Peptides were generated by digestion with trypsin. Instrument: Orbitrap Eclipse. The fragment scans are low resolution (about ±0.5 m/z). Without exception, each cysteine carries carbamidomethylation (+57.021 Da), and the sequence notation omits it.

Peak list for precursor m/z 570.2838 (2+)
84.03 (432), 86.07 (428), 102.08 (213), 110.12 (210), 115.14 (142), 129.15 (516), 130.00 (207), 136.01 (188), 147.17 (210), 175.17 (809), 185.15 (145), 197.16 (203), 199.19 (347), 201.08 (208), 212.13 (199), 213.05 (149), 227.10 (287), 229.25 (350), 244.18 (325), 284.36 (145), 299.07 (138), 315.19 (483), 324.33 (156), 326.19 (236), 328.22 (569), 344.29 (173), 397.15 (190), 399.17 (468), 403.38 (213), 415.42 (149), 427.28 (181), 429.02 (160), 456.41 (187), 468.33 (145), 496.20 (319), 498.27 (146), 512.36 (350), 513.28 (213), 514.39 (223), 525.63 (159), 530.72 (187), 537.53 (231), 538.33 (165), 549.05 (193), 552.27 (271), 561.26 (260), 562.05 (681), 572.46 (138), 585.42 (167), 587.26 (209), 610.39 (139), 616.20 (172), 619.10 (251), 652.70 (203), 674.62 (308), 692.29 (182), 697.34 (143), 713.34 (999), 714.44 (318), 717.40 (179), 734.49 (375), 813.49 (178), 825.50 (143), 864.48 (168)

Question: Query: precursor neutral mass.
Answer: 1138.553 Da, calculated as (m/z − 1.00728) × 2.

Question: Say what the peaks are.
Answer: 147.17 [y1 +K], 315.19 [y3 +PA], 616.20 [y6 +GED], 713.34 [y7 +P], 199.19 [b2 +TP], 328.22 [b3 +E], 427.28 [b4 +V], 825.50 [b8], 129.15 [y1-H2O], 201.08 [y2-NH3], 692.29 [b7-H2O], 561.26 [prec-H2O²⁺], 714.44 [y7 isotope]

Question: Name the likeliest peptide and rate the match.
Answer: TPEVPGEDPAK - confident, 99%

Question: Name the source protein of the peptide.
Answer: Uncharacterized protein (TGME49_229280, A0A125YR64), residues 138 to 148.

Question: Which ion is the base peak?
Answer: The ion observed at m/z 713.34 is y7. It represents the last 7 residues (PGEDPAK), charge 1+.

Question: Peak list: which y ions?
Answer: y1, y3, y6 and y7.

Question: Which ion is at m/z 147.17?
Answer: The ion y1 gives the peak at m/z 147.17; it corresponds to the last residue (K), charge 1+.